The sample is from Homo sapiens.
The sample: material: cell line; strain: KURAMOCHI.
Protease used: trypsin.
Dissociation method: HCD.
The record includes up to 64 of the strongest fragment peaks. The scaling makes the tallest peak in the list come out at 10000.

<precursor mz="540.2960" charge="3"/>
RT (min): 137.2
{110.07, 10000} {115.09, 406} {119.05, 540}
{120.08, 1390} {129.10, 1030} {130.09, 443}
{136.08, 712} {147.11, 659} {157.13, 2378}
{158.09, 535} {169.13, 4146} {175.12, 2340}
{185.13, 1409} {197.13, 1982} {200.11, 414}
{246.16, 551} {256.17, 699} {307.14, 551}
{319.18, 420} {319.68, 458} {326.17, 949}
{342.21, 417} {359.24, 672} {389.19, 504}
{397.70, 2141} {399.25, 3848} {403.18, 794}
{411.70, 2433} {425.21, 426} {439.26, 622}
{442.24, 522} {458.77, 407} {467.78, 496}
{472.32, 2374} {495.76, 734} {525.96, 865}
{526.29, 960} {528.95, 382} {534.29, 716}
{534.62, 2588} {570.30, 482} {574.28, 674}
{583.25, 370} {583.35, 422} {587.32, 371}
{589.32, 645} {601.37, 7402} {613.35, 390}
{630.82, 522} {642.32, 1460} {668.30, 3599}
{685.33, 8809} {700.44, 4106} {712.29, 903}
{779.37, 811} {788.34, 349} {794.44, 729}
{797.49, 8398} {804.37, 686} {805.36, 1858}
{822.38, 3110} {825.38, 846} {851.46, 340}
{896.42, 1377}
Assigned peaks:
175.12 y1 +R
246.16 y2 +A
359.24 y3 +L
472.32 y4 +L
601.37 y5 +E
700.44 y6 +V
797.49 y7 +P
399.25 y7++
467.78 y8++ +H
589.32 y11++ +AGD
200.11 b1 +[+43.0058]-R
442.24 b3 +LE
570.30 b5 +AG
685.33 b6 +D
822.38 b7 +H
411.70 b7++
574.28 b10++ +PVE
630.82 b11++ +L
158.09 y1-NH3
342.21 y3-NH3
583.35 y5-H2O
458.77 y8-H2O++
425.21 b3-NH3
668.30 b6-NH3
804.37 b7-H2O
805.36 b7-NH3
403.18 b7-NH3++
534.29 parent-H2O+++
534.62 parent-NH3+++
157.13 internal-LA-CO
169.13 internal-PV-CO
185.13 internal-LA
197.13 internal-PV
326.17 internal-PVE
439.26 internal-PVEL
110.07 H immonium
Leading candidate: [+43.0058]-RLEAGDHPVELLAR [near certain]
Chemical formula: C69H115N23O22
Monoisotopic mass: 1617.8587 Da
Precursor error: +4.6 ppm
Explained intensity: 80%
Bond coverage: 11 of 13
Source protein: SPARC (SPARC, P09486)
Species: Homo sapiens
Order not fixed by the main ion series: L2-E3, A4-G5